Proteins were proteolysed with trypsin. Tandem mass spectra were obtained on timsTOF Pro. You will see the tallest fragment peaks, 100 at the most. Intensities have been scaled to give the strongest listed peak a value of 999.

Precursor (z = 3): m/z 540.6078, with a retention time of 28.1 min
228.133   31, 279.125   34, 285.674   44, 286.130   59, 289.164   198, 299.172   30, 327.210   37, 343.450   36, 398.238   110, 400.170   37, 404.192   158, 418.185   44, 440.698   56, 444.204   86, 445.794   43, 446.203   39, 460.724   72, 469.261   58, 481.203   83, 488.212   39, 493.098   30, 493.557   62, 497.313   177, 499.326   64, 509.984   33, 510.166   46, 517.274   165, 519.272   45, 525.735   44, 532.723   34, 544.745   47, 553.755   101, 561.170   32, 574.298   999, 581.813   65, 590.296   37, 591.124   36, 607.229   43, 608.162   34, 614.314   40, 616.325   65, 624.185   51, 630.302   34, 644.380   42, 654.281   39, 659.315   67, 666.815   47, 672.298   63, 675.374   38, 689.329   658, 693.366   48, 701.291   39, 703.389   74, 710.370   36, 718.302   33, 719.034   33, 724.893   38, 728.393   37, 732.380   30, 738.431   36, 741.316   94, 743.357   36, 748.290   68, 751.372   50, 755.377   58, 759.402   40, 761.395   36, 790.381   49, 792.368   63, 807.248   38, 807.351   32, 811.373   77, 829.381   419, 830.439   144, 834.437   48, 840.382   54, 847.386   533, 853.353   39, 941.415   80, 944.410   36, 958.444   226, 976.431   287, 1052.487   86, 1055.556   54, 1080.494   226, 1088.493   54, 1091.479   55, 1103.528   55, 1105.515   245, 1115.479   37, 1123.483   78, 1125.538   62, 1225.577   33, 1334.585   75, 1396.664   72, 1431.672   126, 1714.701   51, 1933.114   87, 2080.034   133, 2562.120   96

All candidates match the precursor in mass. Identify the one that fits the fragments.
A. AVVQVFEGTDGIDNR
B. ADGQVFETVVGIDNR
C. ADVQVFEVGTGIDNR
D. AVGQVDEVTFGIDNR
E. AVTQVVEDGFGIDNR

Which one? A, AVVQVFEGTDGIDNR. Totals of matched b and y ions: 14 for A, 5 for B, 5 for C, 6 for D and 5 for E.

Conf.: very high, 99%
What each peak is: 289.164 is y2 | 404.192 is y3 | 517.274 is y4 | 574.298 is y5 | 689.329 is y6 | 790.381 is y7 | 847.386 is y8 | 976.431 is y9 | 1123.483 is y10 | 398.238 is b4 | 497.313 is b5 | 644.380 is b6 | 830.439 is b8 | 1103.528 is b11 | 672.298 is y6-NH3 | 829.381 is y8-H2O | 666.815 is y12-H2O²⁺ | 1431.672 is y13-H2O | 228.133 is int VQ